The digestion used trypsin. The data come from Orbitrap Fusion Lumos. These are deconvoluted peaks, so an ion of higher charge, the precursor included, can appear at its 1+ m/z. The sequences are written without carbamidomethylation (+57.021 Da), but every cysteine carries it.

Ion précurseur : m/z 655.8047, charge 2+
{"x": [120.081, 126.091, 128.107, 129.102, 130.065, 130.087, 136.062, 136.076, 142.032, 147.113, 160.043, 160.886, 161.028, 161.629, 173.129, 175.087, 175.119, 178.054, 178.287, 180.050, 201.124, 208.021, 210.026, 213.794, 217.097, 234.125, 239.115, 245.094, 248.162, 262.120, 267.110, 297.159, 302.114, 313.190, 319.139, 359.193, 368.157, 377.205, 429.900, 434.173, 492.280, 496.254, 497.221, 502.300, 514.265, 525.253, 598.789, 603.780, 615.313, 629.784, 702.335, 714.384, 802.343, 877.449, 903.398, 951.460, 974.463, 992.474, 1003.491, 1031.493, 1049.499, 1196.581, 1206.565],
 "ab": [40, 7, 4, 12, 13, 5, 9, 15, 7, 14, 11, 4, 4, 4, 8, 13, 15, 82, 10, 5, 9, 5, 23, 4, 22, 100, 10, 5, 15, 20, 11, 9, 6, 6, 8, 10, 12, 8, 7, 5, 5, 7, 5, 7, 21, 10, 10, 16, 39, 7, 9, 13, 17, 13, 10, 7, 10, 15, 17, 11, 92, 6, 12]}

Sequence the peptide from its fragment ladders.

With a charge of 2+, the precursor at m/z 655.8047 amounts to 1309.595 Da as a neutral molecule.

y-ion series, C-terminus onward, starting at 19.018 (water plus a proton):
y1 147.113: +128.095 = K
y2 248.162: +101.049 = T
y3 377.205: +129.043 = E
y4 514.265: +137.060 = H
y5 615.313: +101.048 = T
y6 714.384: +99.071 = V
y7 877.449: +163.065 = Y
y8 992.474: +115.025 = perhaps D
y9 1049.499: +57.025 = G
y10 1196.581: +147.082 = F
From the final y ion to the whole peptide (MH+): 114.02 = N

From a start of one proton (1.007), the b ions read from the N-terminal end:
b2 262.120: +261.113 = tentatively F + N, order unknown
b3 319.139: +57.019 = G
b4 434.173: +115.034 = perhaps D

So far the sequence reads NFG(115.034 Da)YVTHETK, with masses in place of the unread parts.

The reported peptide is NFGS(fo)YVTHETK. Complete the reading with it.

Gap 115.034 -> S(fo) (115.027)
Whole peptide: calculated 1309.594 Da, measured 1309.595.

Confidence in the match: 0.90
Annotated peaks:
a2: 234.125
y9: 1049.499
F immonium: 120.081
y5: 615.313
y4: 514.265
b2: 262.120
y2: 248.162
Y immonium: 136.076
y8: 992.474
y1: 147.113
y6: 714.384
y7: 877.449
y1-H2O: 129.102
int THE: 368.157
y9-H2O: 1031.493
int HE: 267.110
int TH: 239.115
y10++: 598.789
y8-H2O: 974.463
y9++: 525.253
y3-H2O: 359.193
int VT: 201.124
int VT-CO: 173.129
b3: 319.139
y3: 377.205
y4-H2O: 496.254
b3-NH3: 302.114
y10: 1196.581
b4: 434.173
b2-NH3: 245.094
y1-NH3: 130.087